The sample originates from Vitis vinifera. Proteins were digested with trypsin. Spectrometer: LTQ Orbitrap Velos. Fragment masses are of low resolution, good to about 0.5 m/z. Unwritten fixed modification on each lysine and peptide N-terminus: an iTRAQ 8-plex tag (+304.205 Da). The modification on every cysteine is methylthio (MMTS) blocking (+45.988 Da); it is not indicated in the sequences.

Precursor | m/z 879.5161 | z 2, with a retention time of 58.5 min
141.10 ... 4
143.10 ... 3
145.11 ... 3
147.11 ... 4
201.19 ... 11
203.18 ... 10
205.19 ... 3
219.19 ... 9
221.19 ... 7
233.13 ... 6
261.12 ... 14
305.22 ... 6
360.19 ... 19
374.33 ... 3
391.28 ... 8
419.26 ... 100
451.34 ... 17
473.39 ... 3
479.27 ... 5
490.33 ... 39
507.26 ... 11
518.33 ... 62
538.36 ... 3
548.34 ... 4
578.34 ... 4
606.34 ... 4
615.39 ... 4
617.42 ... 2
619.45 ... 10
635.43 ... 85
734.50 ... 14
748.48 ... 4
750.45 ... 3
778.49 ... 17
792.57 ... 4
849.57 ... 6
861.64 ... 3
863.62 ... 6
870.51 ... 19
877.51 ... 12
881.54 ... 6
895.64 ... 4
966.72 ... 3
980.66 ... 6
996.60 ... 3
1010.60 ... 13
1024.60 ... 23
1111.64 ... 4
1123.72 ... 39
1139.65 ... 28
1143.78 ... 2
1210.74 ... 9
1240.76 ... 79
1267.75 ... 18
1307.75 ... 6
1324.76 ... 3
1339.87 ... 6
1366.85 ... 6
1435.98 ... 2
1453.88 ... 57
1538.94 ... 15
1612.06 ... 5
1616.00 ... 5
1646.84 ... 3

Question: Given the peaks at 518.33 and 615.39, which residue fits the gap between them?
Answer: Here the gap is 97.06, a match for proline (P) with its residue mass of 97.05.

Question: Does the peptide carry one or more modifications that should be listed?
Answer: No.

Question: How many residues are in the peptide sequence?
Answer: 10 residues long.

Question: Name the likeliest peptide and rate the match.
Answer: NVPYVFVPSK
Certainty: 90%

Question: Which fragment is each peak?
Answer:
391.28: a1+
419.26: b1+
451.34: y1+
490.33: a2+
518.33: b2+
538.36: y2+
615.39: b3+
617.42: y3-H2O+
635.43: y3+
734.50: y4+
750.45: a4+
778.49: b4+
849.57: a5+
863.62: y5-H2O+
870.51: precursor-H2O++
877.51: b5+
881.54: y5+
980.66: y6+
996.60: a6+
1024.60: b6+
1123.72: b7+
1143.78: y7+
1240.76: y8+
1307.75: b9+
1339.87: y9+

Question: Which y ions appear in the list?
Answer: y1, y2, y3, y4, y5, y6, y7, y8 and y9.

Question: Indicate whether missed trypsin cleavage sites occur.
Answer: None were missed.

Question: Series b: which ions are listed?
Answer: b1, b2, b3, b4, b5, b6, b7 and b9.

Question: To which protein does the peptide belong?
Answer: Ribosomal protein eL8/eL30/eS12/Gadd45 domain-containing protein (VitviT2T_016645, A0ABY9CTY9), residues 79 to 88; it is shared, with other genes numbering 1.